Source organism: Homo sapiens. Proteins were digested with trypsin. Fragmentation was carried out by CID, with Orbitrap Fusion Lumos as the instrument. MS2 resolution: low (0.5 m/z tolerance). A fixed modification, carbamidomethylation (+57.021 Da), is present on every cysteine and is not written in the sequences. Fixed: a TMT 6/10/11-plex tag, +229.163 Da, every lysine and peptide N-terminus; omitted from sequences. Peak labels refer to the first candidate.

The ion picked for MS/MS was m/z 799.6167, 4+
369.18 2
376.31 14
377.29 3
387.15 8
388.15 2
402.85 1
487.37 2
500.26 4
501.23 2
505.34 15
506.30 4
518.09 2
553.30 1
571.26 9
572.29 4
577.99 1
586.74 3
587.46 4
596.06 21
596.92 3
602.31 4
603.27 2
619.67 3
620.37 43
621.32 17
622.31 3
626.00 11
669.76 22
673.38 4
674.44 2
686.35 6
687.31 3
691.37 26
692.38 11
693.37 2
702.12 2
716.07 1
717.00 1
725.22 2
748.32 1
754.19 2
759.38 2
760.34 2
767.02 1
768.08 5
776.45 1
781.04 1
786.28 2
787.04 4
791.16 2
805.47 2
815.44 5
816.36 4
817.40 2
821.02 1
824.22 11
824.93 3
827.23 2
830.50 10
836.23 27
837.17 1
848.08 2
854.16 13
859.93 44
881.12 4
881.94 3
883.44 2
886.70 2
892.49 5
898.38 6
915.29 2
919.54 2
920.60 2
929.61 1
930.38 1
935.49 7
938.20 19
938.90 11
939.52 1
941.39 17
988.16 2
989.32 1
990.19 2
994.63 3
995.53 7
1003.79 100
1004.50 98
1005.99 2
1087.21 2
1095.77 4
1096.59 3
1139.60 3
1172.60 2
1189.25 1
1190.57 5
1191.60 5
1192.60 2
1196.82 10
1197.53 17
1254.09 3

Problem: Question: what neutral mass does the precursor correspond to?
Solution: 3194.438 Da, i.e. (m/z − 1.00728) × 4.

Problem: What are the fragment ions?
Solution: 376.31: y1; 377.29: y1 13C; 505.34: y2; 506.30: y2 13C; 596.06: y9²⁺; 602.31: y3-H2O; 620.37: y3; 621.32: y3 13C; 673.38: y4-H2O; 674.44: y4-H2O 13C; 691.37: y4; 692.38: y4 13C; 824.22: b12²⁺; 881.12: b13²⁺; 919.54: y6; 920.60: y6 13C; 938.20: b14²⁺; 1003.79: b15²⁺; 1004.50: a7; 1172.60: y9-H2O; 1190.57: y9; 1196.82: b19²⁺

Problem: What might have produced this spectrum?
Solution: QMNENSVTHCSENNMPSSDLADEK
Chance of being right: 99%

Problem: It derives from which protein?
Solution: Protein SCAF11 (SCAF11, Q99590), residues 743 to 766.

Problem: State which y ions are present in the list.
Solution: y1, y2, y3, y4, y6 and y9.

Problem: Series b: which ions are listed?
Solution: b12, b13, b14, b15 and b19.

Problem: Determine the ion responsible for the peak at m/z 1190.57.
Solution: Ion y9 is the peak at m/z 1190.57: the last 9 residues (PSSDLADEK), charge 1+.